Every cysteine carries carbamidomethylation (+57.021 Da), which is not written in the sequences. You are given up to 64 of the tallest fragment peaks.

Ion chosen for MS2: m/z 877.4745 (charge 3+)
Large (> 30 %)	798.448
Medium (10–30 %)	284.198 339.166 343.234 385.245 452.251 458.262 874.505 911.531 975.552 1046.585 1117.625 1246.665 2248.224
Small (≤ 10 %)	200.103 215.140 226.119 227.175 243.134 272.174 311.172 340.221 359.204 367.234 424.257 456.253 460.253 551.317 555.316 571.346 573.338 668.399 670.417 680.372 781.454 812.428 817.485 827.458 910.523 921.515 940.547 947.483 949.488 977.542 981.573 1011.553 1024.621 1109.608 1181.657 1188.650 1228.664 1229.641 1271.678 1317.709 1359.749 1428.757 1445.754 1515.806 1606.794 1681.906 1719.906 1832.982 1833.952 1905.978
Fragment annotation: 272.174 (y2), 359.204 (y3), 460.253 (y4), 573.338 (y5), 798.448 (y7), 911.531 (y8), 1024.621 (y9), 1271.678 (y11), 1681.906 (y15), 339.166 (b4), 452.251 (b5), 551.317 (b6), 812.428 (b8), 949.488 (b9), 1246.665 (b12), 1359.749 (b13), 680.372 (b13(2+)), 1606.794 (b15), 1719.906 (b16), 1832.982 (b17), 1228.664 (b23(2+)), 555.316 (y5-18), 1229.641 (b12-17), 1428.757 (b14-18), 311.172 (a4), 424.257 (a5), 215.140 (int. LT), 226.119 (int. PQ), 227.175 (int. LL), 284.198 (int. GLL)
Likeliest peptide: [Gln->pyro-Glu]-QGGLLVNFHPSILSCLLPQLTSPR
Estimated confidence: almost certain, 99%
Mass error: -1.3 ppm
Intensity explained: 55%
Bonds covered: 15 of 23
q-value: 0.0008
Source protein: Cullin-associated NEDD8-dissociated protein 1 (cand1, Q802V5)
Taxon: Danio rerio

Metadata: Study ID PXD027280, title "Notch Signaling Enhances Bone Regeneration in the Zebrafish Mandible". Material from Danio rerio was analysed. The study asks how Notch signaling affects bone regeneration after mandibular injury in zebrafish, using pharmacological Notch inhibition and conditional transgenic Notch stimulation. Proteomics of the regenerating mandible tissue was used to examine how Notch shapes the metabolic landscape of the callus. Homogenized mandible tissue protein (200 µg) digested by FASP with LysC and trypsin, C18 desalted; nanoUPLC 180 min reversed-phase gradient on Q Exactive HF, positive ESI, Top15 data-dependent HCD. Sample details: material: regenerating mandible tissue. Proteins were digested with trypsin. Instrument used: Q Exactive HF. Multiply charged fragments may be listed at their singly charged m/z, since the data were charge-deconvoluted.